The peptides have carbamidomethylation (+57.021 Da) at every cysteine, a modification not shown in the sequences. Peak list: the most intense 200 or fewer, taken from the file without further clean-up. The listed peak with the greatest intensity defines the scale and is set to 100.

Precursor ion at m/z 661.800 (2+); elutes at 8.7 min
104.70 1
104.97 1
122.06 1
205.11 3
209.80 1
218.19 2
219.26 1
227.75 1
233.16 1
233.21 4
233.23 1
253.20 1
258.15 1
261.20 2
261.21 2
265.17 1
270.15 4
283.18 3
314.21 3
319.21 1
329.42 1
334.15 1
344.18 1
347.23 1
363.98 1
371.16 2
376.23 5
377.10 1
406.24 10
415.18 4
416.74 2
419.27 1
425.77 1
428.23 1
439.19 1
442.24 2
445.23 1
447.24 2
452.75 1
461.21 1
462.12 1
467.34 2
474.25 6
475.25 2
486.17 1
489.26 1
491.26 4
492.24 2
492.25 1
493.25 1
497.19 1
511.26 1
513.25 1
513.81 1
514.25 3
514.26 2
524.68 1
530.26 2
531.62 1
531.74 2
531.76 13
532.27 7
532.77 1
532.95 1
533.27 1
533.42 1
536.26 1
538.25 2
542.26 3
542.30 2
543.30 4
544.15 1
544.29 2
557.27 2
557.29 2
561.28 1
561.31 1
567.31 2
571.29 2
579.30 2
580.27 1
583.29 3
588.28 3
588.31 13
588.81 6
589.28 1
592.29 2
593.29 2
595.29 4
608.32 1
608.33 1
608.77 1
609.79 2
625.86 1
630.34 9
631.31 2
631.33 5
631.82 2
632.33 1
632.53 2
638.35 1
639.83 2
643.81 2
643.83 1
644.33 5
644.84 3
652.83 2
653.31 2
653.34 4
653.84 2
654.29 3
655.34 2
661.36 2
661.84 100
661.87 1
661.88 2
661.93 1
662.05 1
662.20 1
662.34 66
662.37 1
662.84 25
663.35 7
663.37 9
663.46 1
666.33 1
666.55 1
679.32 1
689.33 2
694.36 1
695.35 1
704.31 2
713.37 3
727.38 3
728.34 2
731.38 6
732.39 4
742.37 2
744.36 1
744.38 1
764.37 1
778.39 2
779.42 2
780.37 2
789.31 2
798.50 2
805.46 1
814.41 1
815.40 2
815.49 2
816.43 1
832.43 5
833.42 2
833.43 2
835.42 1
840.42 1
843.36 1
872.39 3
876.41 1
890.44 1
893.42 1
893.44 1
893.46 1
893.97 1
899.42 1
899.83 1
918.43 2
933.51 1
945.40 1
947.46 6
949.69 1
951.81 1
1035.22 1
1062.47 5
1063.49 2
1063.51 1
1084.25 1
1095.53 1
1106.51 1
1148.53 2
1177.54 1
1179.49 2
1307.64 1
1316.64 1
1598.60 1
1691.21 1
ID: FLDDTTSHSGSR
Reliability: 0.99
Modified residues: none | Intensity explained: 21% | Bond coverage: 10 of 11 | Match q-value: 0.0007 | Source protein: Phospholipid-transporting ATPase DRS2 (DRS2, P39524) | Species: Saccharomyces cerevisiae | Peptide ends: one end was not made by the enzyme
What each peak is:
- y11++, 588.31
- y10++, 531.76
- y4, 406.24
- y6, 630.34
- y7, 731.38
- y9, 947.46
- y9++, 474.25
- y10, 1062.47
- b3, 376.23
- y8, 832.43
- b4, 491.26
- y5, 543.30
- a2, 233.21
- y7-H2O, 713.37
- y10 isotope, 1063.49
- b7, 780.37
- b2, 261.20
- y8++, 416.74
- y8-NH3, 815.40
- precursor-H2O++, 652.83
- b5, 592.29
- y8 isotope, 833.42
- y6 isotope, 631.31
- b11, 1148.53
- y3, 319.21
- b8-H2O, 899.42
- y8-H2O, 814.41
- y5 isotope, 544.15
- b3 isotope, 377.10

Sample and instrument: In terms of species, the sample is from Saccharomyces cerevisiae. The sample: strain: BY4741; material: isolated vacuoles; genotype: vps35 deletion; time: stationary phase. Proteins were proteolysed with trypsin. Fragment tolerance: 0.5 m/z.